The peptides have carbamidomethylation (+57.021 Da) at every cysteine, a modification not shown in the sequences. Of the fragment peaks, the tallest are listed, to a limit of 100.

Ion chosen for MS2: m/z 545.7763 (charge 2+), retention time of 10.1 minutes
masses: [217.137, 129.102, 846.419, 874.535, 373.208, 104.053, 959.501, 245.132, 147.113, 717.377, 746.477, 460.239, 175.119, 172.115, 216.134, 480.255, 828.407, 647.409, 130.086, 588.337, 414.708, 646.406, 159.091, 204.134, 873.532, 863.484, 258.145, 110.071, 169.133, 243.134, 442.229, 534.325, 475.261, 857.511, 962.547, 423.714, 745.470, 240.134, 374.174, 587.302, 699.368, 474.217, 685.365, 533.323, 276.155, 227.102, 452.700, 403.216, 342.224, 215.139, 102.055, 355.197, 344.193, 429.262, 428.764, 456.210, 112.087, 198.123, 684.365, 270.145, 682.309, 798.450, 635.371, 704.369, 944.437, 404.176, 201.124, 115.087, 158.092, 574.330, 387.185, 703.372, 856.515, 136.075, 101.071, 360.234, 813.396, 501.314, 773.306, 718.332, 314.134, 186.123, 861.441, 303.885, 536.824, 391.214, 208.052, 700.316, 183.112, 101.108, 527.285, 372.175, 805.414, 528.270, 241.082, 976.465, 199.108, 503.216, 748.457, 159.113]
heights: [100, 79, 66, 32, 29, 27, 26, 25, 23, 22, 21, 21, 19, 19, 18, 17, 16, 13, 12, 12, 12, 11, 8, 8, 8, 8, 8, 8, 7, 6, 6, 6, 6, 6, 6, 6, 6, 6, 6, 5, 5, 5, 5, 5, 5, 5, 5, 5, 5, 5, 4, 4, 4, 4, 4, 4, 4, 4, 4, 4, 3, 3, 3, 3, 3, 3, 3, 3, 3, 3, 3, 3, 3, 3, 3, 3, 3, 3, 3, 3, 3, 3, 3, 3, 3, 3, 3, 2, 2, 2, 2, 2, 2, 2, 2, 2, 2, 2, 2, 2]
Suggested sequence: MLEEKSPEK
Reliability: very strong, 99%
Other possibilities: none
Intensity explained: 63% | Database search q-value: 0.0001 | Protein match: Microtubule-associated protein 1A (MAP1A, P78559) | Protein positions: 1595-1603 | Taxon: Homo sapiens
Ion assignments:
  101.108 imm. K
  102.055 imm. E
  104.053 imm. M
  129.102 y1-H2O
  130.086 y1-NH3
  147.113 y1
  198.123 int(KS-H2O)
  199.108 int(PE-CO)
  215.139 int(LE-CO)
  216.134 int(KS)
  217.137 a2
  227.102 int(PE)
  243.134 int(LE)
  245.132 b2
  258.145 y2-H2O
  276.155 y2
  314.134 int(SPE)
  355.197 y3-H2O
  372.175 int(LEE)
  373.208 y3
  374.174 b3
  387.185 int(EEK)
  414.708 y7-H2O(2+)
  423.714 y7(2+)
  442.229 y4-H2O
  460.239 y4
  474.217 int(EEKS)
  480.255 y8(2+)
  503.216 b4
  588.337 y5
  699.368 y6-H2O
  717.377 y6
  828.407 y7-H2O
  846.419 y7
  944.437 b8
  959.501 y8

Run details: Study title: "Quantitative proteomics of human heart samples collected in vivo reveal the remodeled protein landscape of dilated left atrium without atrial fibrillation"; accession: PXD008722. The sample was sourced from Homo sapiens. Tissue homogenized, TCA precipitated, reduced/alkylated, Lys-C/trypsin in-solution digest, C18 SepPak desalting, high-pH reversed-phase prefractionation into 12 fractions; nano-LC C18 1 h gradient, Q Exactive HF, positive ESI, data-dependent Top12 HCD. Conditions of this sample: material: right atrium biopsy; clinical group: mitral valve regurgitation; fraction: 7. Proteolysis: trypsin. Method used for fragmentation: HCD.